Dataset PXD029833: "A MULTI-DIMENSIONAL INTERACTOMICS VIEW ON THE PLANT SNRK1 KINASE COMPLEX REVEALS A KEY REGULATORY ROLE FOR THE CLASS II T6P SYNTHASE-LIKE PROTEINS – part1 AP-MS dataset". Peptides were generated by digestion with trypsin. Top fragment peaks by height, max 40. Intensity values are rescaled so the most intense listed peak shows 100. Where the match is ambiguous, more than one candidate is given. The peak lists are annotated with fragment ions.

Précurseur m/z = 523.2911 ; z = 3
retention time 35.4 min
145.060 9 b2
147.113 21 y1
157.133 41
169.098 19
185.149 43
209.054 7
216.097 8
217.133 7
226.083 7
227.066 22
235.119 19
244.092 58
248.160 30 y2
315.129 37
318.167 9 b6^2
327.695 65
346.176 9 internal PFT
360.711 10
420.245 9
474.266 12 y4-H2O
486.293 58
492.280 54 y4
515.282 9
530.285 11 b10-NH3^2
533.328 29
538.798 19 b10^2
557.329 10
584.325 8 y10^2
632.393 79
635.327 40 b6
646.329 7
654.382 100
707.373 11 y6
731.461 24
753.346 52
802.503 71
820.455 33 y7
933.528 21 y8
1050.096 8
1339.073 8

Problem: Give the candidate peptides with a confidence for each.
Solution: SGQKPHLLSQPFTK 99%

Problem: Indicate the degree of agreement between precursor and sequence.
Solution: Referenced to the computed m/z of 523.2912, the error is -0.2 ppm.

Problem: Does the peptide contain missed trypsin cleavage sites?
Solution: Zero.